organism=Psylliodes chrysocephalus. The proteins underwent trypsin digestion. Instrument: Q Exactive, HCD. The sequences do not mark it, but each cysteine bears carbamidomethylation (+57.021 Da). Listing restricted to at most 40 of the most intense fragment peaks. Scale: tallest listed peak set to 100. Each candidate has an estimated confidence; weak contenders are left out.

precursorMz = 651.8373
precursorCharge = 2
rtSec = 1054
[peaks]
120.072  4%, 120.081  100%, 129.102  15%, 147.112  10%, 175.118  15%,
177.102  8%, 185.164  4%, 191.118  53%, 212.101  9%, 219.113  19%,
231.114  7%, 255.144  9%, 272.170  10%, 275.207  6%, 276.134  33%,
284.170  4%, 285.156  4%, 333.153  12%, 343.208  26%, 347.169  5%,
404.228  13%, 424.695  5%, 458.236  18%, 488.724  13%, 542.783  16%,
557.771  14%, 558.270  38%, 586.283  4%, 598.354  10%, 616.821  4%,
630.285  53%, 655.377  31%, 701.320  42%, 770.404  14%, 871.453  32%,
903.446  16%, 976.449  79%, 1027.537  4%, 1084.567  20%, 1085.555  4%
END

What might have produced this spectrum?
1. AFGGVTN[Deamidated]GPPEKK (0.99)

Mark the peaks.
120.081: imm(F), 129.102: y1-H2O, 147.112: y1, 191.118: a2, 219.113: b2, 275.207: y2, 276.134: b3, 333.153: b4, 542.783: y11++, 598.354: y5, 630.285: b7-H2O, 655.377: y6, 770.404: y7, 871.453: y8, 1027.537: y10, 1084.567: y11

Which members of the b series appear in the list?
b2, b3 and b4.

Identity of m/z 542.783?
It is y11++ at m/z 542.783: the last 11 residues (GGVTNGPPEKK), charge 2+.

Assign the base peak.
m/z 120.081: imm(F), the immonium ion of phenylalanine.

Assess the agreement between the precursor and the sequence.
The mass error is -1.2 ppm, as the calculated m/z is 651.8381.